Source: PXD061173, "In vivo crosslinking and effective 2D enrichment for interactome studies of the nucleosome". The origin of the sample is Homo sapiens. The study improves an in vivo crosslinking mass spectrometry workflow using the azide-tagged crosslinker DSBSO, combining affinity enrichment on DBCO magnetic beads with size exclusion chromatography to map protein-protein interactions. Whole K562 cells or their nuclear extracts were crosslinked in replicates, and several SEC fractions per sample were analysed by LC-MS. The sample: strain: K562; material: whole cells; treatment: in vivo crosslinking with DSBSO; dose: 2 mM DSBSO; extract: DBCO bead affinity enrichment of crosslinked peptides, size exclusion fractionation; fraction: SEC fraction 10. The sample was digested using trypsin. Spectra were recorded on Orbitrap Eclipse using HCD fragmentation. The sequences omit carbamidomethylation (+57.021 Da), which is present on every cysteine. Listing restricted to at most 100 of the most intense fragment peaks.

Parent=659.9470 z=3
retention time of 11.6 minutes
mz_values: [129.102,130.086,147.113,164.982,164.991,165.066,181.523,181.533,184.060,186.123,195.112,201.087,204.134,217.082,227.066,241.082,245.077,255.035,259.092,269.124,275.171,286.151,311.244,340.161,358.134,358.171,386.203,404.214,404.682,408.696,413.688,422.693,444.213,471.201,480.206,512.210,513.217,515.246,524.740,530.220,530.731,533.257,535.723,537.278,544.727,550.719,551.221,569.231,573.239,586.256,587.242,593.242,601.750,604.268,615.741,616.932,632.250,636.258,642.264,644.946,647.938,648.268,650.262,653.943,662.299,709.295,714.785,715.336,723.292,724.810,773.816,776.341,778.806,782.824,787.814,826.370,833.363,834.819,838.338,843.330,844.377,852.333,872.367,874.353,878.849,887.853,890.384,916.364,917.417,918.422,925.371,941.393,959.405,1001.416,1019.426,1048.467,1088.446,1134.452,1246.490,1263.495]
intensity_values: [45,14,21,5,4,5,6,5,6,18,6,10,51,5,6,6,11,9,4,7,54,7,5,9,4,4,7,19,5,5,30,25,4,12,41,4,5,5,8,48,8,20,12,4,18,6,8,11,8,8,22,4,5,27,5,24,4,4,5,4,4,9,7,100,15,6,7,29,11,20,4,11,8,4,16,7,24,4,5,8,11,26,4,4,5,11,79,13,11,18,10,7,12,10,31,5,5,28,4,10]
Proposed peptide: EREDGKEDEGGNEEEAGK
Match confidence: 0.99
PTMs: none; Chemical formula: C76H120N24O38; Monoisotopic mass: 1976.8195 Da; Explained intensity: 82%; Bonds covered: 16 of 17; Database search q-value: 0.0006; Neutral mass: 1976.819 Da; Order not shown by the fragments: E3-D4
Labelled peaks:
mz,ion
129.102,y1-H2O
130.086,y1-NH3
147.113,y1
186.123,y2-H2O
201.087,internal-EA
204.134,y2
217.082,internal-ED-CO
227.066,internal-ED-H2O
241.082,internal-EE-H2O
245.077,internal-ED
259.092,internal-EE
269.124,b2-NH3
275.171,y3
286.151,b2
358.134,internal-EGGN
358.171,b6++
386.203,y4-H2O
404.214,y4
413.688,b7-H2O++
422.693,b7++
471.201,b8-H2O++
480.206,b8++
512.210,b4-H2O
515.246,y5-H2O
530.220,b4
533.257,y5
535.723,b9-H2O++
544.727,b9++
569.231,b5-H2O
573.239,b10++
587.242,b5
601.750,b11++
616.932,y17+++
632.250,y12++
650.262,b12-NH3++
653.943,p-H2O+++
662.299,y6
714.785,b13-NH3++
715.336,b6
723.292,b13++
724.810,y14++
773.816,y15-NH3++
776.341,y7
778.806,b14-H2O++
787.814,b14++
826.370,b7-H2O
833.363,y8
838.338,y16-NH3++
843.330,b15-H2O++
844.377,b7
852.333,b15++
872.367,y9-H2O
878.849,b16-H2O++
887.853,b16++
890.384,y9
916.364,b17++
941.393,b8-H2O
959.405,b8
1001.416,y10-H2O
1019.426,y10
1088.446,b9
1134.452,y11
1263.495,y12